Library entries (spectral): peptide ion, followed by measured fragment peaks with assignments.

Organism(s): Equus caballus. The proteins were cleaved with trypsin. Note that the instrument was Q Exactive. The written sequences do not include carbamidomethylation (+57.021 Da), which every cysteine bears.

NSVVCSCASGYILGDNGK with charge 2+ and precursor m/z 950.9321
133.043	13	C(cam) immonium
136.076	11	Y immonium
138.055	100	?
147.113	12	y1
167.034	9	?
168.066	37	?
174.087	12	a2
186.076	13	?
202.082	37	b2
204.087	33	?
204.134	10	y2
273.156	11	a3
274.092	18	?
283.140	36	b3-H2O
301.151	72	b3
318.177	17	y3
490.226	30	y5
603.310	34	y6
716.392	13	y7
936.479	10	y9
1023.508	10	y10
Probability: 0.99